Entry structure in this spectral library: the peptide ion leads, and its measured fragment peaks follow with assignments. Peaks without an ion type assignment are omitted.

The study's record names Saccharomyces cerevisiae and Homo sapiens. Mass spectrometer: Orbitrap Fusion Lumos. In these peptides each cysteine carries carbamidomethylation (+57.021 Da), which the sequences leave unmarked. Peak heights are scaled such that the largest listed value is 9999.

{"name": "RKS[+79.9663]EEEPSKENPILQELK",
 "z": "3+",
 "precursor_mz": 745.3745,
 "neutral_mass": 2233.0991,
 "data": [[260.197,1200,"y2+"],[285.203,836,"b2+"],[313.187,478,"int PSK"],[354.225,383,"b3-H3PO4+"],[389.240,302,"y3+"],[517.299,523,"y4+"],[527.270,528,"b9-H3PO4++"],[576.260,612,"b9++"],[591.792,1126,"b10-H3PO4++"],[612.310,304,"b5-H3PO4+"],[630.383,860,"y5+"],[631.779,395,"b10-H2O++"],[648.814,1339,"b11-H3PO4++"],[697.801,1192,"b11++"],[698.396,1631,"y12++"],[710.288,367,"b5+"],[712.715,9999,"precursor-H3PO4+++"],[739.372,570,"precursor-H2O+++"],[739.702,1027,"precursor-NH3+++"],[740.035,1575,"precursor-NH3+++ isotope"],[741.352,1718,"b6-H3PO4+"],[743.467,354,"y6+"],[762.919,303,"y13++"],[839.329,1324,"b6+"],[840.519,3600,"y7+"],[859.411,535,"b14++"],[923.439,352,"b15++"],[925.441,367,"b8-H3PO4+"],[938.974,512,"b16-H3PO4++"],[939.476,698,"b16-H3PO4++ isotope"],[954.563,1554,"y8+"],[987.960,740,"b16++"],[1044.502,310,"b17++"],[1083.605,1571,"y9+"]]}
Probability correct: 99%

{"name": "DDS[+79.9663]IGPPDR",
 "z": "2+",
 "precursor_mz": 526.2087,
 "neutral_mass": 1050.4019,
 "data": [[175.119,673,"y1+"],[203.066,718,"a2+"],[231.061,1262,"b2+"],[242.629,800,"y4++"],[300.082,2688,"b3-H3PO4+"],[362.194,720,"y7-H3PO4++"],[387.200,876,"y3+"],[413.170,719,"b4-H3PO4+"],[484.250,4135,"y4+"],[541.273,9999,"y5+"],[654.352,646,"y6+"],[723.377,755,"y7-H3PO4+"]]}
Probability correct: 99%